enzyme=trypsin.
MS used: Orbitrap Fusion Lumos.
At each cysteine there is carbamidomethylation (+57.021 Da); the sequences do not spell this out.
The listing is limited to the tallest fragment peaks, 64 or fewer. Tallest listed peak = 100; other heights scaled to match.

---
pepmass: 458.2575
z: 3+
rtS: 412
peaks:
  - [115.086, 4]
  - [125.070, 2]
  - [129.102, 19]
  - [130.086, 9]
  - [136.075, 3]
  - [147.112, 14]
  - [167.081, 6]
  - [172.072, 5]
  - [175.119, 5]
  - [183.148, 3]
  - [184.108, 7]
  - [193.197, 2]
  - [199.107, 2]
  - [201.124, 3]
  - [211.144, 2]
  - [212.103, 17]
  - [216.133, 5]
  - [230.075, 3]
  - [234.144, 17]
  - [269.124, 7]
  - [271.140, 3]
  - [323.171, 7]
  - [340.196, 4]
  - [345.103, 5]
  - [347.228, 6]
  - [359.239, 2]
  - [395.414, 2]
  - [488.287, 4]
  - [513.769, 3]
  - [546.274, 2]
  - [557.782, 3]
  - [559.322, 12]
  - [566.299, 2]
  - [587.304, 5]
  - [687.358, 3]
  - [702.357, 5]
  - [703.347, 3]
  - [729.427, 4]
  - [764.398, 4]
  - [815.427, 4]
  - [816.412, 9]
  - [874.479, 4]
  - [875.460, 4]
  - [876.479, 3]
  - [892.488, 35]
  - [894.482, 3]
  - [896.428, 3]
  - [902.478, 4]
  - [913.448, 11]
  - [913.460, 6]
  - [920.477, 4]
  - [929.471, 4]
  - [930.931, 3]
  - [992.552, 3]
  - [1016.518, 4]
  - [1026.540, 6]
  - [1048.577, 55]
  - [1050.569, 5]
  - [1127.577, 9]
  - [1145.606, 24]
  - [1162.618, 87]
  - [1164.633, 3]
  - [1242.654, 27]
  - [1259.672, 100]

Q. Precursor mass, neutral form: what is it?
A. The expression (m/z − 1.00728) × 3 evaluates to 1371.751 Da.

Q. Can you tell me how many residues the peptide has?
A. 12 residues in total.

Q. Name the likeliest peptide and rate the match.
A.
1. IPNGVYRPELSK (confidence 99%)

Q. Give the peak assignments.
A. 129.102 (y1-18); 130.086 (y1-17); 136.075 (Imm-Y); 147.112 (y1); 172.072 (int. NG); 183.148 (a2); 184.108 (int. PN-28); 201.124 (int. LS); 211.144 (b2); 212.103 (int. PN); 216.133 (y2-18); 234.144 (y2); 269.124 (int. PNG); 271.140 (int. NGV); 347.228 (y3); 513.769 (b9^2); 687.358 (int. PNGVYR); 729.427 (y6); 874.479 (y7-18); 875.460 (y7-17); 892.488 (y7); 1026.540 (b9); 1048.577 (y9); 1162.618 (y10); 1242.654 (y11-17); 1259.672 (y11)

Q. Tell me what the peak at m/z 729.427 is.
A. m/z 729.427 = y6; the last 6 residues (RPELSK), charge 1+.